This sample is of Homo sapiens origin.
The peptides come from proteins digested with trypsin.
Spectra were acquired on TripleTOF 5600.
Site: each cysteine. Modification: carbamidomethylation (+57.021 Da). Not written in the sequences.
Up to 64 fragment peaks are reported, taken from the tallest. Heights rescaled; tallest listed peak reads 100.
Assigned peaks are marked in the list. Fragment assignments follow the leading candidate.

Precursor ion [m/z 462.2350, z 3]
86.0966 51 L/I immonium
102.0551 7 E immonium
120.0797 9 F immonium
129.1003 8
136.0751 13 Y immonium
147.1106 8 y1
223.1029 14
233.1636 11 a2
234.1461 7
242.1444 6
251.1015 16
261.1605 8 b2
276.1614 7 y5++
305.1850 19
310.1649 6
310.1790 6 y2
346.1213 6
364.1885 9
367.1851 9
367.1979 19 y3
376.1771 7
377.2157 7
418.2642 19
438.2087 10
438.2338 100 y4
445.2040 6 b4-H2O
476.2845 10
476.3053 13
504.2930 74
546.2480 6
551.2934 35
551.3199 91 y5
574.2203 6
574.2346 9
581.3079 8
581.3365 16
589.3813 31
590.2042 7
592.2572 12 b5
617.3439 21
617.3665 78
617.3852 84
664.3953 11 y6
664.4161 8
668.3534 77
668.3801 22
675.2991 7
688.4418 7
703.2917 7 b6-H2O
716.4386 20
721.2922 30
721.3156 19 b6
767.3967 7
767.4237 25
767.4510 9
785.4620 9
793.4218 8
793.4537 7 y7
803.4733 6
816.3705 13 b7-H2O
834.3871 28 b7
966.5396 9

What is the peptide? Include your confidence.
  IFDSEEILAGYK (prob. 0.99)

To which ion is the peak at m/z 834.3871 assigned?
m/z 834.3871 = b7; the first 7 residues (IFDSEEI), charge 1+.

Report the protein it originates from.
Asparagine--tRNA ligase, cytoplasmic (NARS1, O43776), residues 479 to 490.

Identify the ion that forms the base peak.
You are looking at y4 at m/z 438.2338, which corresponds to the last 4 residues (AGYK), charge 1+.